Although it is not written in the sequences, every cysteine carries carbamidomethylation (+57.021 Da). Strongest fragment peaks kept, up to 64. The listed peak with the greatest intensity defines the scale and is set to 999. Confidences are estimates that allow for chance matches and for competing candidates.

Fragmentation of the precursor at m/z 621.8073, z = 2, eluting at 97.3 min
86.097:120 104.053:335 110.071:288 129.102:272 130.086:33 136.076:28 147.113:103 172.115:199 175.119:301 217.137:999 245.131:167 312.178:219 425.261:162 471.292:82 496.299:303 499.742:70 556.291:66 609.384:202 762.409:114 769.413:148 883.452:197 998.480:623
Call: MLDNCLALHR, probability 0.99
PTMs: only the fixed ones
Chemical formula: C51H87N17O15S2
Theoretical neutral mass: 1241.6009 Da
Error: -0.7 ppm
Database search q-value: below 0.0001
Species: Pseudomonas putida
Observed mass: 1241.600 Da
Order not fixed by the main ion series: none
Interpreted peaks: 175.12 is y1; 312.18 is y2; 425.26 is y3; 496.30 is y4; 609.38 is y5; 769.41 is y6; 883.45 is y7; 998.48 is y8; 499.74 is y8++; 556.29 is y9++; 245.13 is b2; 217.14 is a2; 86.10 is L/I immonium; 104.05 is M immonium; 110.07 is H immonium

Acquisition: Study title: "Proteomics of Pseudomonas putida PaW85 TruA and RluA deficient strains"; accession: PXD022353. organism=Pseudomonas putida KT2440. The sample: strain: PaW85 (KT2440 isogenic); material: whole cells; genotype: truA deletion; medium: M9 glucose + casamino acids; time: mid-log phase. Digest: trypsin. Recorded on LTQ Orbitrap XL.